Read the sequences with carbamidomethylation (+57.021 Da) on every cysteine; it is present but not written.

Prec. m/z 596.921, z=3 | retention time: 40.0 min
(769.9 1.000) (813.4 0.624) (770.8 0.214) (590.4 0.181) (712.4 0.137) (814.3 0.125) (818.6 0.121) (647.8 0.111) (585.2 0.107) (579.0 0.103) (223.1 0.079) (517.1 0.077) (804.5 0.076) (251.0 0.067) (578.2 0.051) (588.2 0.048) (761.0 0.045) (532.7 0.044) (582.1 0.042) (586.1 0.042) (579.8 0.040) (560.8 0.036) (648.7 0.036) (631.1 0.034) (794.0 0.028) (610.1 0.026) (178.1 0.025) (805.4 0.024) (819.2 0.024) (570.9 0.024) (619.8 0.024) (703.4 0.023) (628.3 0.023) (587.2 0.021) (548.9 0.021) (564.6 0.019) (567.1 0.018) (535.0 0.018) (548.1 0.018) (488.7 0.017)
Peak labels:
  769.9 y12++
  813.4 y13++
  590.4 y9++
  712.4 y11++
  647.8 y10++
  223.1 a2
  517.1 y4
  251.0 b2
  532.7 y8++
  631.1 y5
  610.1 b5
Sequence: YSDEDDRYNNPCIK
Reliability: near certain, 99%
Alternatives: none close
Mods: only the fixed ones
Chemical formula: C74H109N21O29S
Intensity explained: 63%
Observed mass: 1787.741 Da
Residues whose order the peaks leave open: R7-N9, P11-K14

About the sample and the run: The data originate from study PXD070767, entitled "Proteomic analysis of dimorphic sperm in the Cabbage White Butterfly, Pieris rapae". This sample is of Pieris rapae rapae origin. The sample: health: wild-caught adult male. Enzymatic digestion was performed using trypsin. MS2 spectra: CID, acquired on Orbitrap Fusion Lumos. Fragment masses are of low resolution, good to about 0.5 m/z.